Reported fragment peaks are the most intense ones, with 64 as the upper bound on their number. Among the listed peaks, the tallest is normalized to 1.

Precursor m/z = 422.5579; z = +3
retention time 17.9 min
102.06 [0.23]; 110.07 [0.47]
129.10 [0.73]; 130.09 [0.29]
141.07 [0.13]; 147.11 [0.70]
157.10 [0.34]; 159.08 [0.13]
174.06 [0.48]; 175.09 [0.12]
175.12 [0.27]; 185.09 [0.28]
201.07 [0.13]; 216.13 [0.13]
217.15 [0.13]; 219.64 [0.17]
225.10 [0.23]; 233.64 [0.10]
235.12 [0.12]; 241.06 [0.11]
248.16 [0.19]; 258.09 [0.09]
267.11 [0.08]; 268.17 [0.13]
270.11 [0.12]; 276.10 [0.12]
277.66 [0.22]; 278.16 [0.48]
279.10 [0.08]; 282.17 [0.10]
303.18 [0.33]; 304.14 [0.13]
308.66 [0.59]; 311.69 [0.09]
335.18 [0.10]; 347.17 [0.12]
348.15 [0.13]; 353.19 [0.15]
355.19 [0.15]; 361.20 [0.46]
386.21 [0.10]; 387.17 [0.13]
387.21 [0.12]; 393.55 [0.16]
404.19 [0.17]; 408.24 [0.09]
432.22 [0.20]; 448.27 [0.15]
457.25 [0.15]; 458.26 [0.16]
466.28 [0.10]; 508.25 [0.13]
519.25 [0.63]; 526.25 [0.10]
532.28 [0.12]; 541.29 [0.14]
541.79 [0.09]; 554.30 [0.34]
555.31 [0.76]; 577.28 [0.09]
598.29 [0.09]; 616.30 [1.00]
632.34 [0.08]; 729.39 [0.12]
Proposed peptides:
#1 SPHSKLPSEQR (high)
Modifications: none; Formula: C53H88N18O18; Calculated monoisotopic mass: 1264.6524 Da; Share of listed intensity explained: 41%; Backbone bonds with an ion: 8 of 10; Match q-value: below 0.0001; Protein match: Serine/threonine-protein kinase A-Raf (Araf, P04627); Location: 267-277; Organism: Mus musculus; Residues the ladder does not order: H3-K5
Interpreted peaks:
175.12: y1
303.18: y2
432.22: y3
519.25: y4
616.30: y5
308.66: y5^2
729.39: y6
541.29: y9^2
361.20: y9^3
393.55: y10^3
185.09: b2
532.28: y9-H2O^2
304.14: b3-H2O
157.10: a2
335.18: internal HSK-H2O
353.19: internal HSK
466.28: internal HSKL
102.06: Imm-E
110.07: Imm-H

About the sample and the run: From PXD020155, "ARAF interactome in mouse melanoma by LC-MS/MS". Sample from Mus musculus. Experimental condition: strain: NRAS-mutated mouse melanoma cells; material: cultured melanoma cells; medium: HAM F-12 with 10% fetal bovine serum; extract: anti-ARAF immunoprecipitation, on-bead tryptic digest. Protease: trypsin. The instrument was Q Exactive HF-X, and the fragmentation method was HCD.